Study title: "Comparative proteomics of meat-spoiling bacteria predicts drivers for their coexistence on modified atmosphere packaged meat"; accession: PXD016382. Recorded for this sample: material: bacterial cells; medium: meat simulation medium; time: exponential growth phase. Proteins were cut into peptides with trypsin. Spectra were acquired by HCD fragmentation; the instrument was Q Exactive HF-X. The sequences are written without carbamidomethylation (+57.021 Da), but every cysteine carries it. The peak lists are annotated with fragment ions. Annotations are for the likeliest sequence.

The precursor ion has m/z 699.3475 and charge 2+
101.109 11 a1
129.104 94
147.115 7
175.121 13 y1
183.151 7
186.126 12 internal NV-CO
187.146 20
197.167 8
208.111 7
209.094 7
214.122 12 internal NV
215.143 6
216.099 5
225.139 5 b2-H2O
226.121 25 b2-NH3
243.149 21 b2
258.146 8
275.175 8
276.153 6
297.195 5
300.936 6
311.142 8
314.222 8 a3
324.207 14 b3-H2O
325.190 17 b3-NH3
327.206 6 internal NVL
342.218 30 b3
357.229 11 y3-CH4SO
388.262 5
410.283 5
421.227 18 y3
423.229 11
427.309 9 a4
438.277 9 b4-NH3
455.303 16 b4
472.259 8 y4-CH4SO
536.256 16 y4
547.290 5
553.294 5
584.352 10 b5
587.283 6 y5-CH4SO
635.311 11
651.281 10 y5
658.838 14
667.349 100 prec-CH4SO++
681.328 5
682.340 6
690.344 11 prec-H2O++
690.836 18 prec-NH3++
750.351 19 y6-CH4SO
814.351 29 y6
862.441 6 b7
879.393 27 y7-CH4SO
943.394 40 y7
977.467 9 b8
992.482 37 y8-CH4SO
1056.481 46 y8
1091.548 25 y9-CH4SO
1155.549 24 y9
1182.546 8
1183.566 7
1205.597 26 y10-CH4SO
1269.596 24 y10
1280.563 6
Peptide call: KNVLEYDDVM(+15.99)R (confidence 99%)
Chemical formula: C59H96N16O21S
Calculated monoisotopic mass: 1396.6657 Da
Precursor mass error: +10.6 ppm
Cleavages seen: 9 of 10
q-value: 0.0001
Order not fixed by the main ion series: V9-M10